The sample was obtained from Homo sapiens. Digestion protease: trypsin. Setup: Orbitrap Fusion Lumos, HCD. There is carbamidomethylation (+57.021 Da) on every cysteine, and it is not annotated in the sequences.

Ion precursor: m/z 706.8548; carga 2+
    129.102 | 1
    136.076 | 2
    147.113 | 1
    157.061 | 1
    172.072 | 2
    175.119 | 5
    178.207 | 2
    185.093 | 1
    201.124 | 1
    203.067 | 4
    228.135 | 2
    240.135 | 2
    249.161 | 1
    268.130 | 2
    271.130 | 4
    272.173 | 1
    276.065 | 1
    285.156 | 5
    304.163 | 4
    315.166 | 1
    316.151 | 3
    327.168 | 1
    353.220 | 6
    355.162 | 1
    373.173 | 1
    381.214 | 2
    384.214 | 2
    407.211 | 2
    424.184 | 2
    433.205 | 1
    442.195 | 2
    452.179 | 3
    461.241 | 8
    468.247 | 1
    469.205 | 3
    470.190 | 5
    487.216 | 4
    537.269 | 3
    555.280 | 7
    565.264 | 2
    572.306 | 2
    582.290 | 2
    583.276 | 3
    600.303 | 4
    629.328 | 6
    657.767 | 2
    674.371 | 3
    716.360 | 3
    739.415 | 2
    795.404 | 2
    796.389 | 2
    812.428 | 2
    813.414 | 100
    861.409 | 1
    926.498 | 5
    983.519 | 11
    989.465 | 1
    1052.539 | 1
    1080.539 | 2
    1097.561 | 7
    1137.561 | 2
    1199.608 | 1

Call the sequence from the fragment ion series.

The precursor m/z of 706.8548 at charge 2+ translates to a neutral mass of 1411.695 Da.

The y-ion series, read from the C-terminus, with a start of 19.018 (water plus a proton):
y1 175.119: +156.101 = R
y2 304.163: +129.044 = E
y3 433.205: +129.042 = E
y5 629.328: +196.123 = possibly P + V (order not shown)
y6 716.360: +87.032 = S
y7 813.414: +97.054 = P
y8 926.498: +113.084 = L/I
y9 983.519: +57.021 = G
y10 1097.561: +114.042 = N
From: last y ion; to: whole peptide (MH+); difference: 315.14 = possibly E + W (order not shown)

b ions, from the N-terminus, starting at a proton (1.007):
b2 203.067: +202.060 = possibly A + M, or D + S (order not shown)
b3 316.151: +113.084 = L/I
b5 487.216: +171.065 = possibly G + N (order not shown)
b6 600.303: +113.087 = L/I

What the steps support is [202.060]LNGLPS[196.123]EER; they leave the rest open. L is written for L/I.

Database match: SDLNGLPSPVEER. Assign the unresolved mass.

The gap of 202.060 is SD, calculated 202.059.
The gap of 196.123 is PV, calculated 196.121.
The whole peptide comes to 1411.694 Da, against 1411.695 measured.

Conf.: confident, 99%
Peak labels:
y1 175.119
y2 304.163
y3 433.205
y5 629.328
y6 716.360
y7 813.414
y7++ 407.211
y8 926.498
y9 983.519
y10 1097.561
b2 203.067
b3 316.151
b5 487.216
b6 600.303
y7-H2O 795.404
y7-NH3 796.389
y10-NH3 1080.539
b5-H2O 469.205
b5-NH3 470.190
b6-H2O 582.290
b6-NH3 583.276
a6 572.306
int NG 172.072
int PS 185.093
int LN 228.135
int LNG 285.156
int PSPV 381.214